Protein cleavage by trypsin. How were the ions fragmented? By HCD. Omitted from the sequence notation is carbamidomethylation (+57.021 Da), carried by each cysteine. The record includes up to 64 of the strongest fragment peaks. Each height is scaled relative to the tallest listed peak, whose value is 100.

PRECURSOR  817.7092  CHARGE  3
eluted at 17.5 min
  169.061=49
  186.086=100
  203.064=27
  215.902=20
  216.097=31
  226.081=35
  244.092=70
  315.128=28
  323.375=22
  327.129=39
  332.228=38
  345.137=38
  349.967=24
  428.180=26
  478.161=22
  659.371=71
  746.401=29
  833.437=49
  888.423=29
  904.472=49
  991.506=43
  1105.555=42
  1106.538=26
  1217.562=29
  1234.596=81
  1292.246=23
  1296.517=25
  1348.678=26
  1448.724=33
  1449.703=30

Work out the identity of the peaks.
[(332.228, "y3 +GKK"), (659.371, "y6 +PTE"), (746.401, "y7 +S"), (833.437, "y8 +S"), (904.472, "y9 +A"), (991.506, "y10 +S"), (1105.555, "y11 +N"), (1234.596, "y12 +E"), (1448.724, "y14 +TI"), (186.086, "b2 +AN"), (315.128, "b3 +E"), (1217.562, "y12-17"), (888.423, "y17-17^2+"), (169.061, "b2-17"), (216.097, "int(TN)"), (226.081, "int(NE-18)"), (244.092, "int(NE)"), (327.129, "int(NET-18)"), (345.137, "int(NET)")]

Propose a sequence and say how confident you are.
ANETNETNETIENSASSPTEGKK (prob. 99%)

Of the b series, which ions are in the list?
b2 and b3.

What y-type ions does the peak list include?
y3, y6, y7, y8, y9, y10, y11, y12 and y14.

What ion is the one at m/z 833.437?
Peak m/z 833.437 -> y8: the last 8 residues (SSPTEGKK), charge 1+.